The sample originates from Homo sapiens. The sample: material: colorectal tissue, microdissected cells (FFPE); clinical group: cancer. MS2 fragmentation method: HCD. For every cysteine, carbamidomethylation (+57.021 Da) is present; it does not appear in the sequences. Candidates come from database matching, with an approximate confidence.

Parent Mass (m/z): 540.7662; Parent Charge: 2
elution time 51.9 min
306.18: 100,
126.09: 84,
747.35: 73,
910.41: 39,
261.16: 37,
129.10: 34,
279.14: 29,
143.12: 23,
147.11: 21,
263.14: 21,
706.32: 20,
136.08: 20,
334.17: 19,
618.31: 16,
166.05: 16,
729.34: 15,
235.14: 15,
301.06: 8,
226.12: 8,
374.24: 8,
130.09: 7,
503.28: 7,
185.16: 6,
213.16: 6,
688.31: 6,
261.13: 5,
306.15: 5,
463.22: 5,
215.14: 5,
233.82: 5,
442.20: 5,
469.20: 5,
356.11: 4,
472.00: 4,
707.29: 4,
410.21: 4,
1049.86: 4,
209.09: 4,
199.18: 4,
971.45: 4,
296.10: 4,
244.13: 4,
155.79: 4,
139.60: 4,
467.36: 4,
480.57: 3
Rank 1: [+42.0106]-KYEDEINK [0.95]
Precursor error: +4.0 ppm
Share of listed intensity explained: 59%
Backbone bonds with an ion: 7 of 7
Precursor neutral mass: 1079.518 Da
Residues whose order the peaks leave open: none
Fragment matches:
306.18: 100 a2,
126.09: 84 unassigned,
747.35: 73 y6,
910.41: 39 y7,
261.16: 37 y2,
129.10: 34 y1-H2O,
279.14: 29 unassigned,
143.12: 23 a1,
147.11: 21 y1,
263.14: 21 unassigned,
706.32: 20 unassigned,
136.08: 20 imm Y,
334.17: 19 b2,
618.31: 16 y5,
166.05: 16 unassigned,
729.34: 15 y6-H2O,
235.14: 15 unassigned,
301.06: 8 unassigned,
226.12: 8 unassigned,
374.24: 8 y3,
130.09: 7 y1-NH3,
503.28: 7 y4,
185.16: 6 unassigned,
213.16: 6 unassigned,
688.31: 6 unassigned,
261.13: 5 unassigned,
306.15: 5 unassigned,
463.22: 5 b3,
215.14: 5 unassigned,
233.82: 5 unassigned,
442.20: 5 unassigned,
469.20: 5 unassigned,
356.11: 4 unassigned,
472.00: 4 unassigned,
707.29: 4 b5,
410.21: 4 unassigned,
1049.86: 4 unassigned,
209.09: 4 unassigned,
199.18: 4 unassigned,
971.45: 4 unassigned,
296.10: 4 unassigned,
244.13: 4 y2-NH3,
155.79: 4 unassigned,
139.60: 4 unassigned,
467.36: 4 unassigned,
480.57: 3 unassigned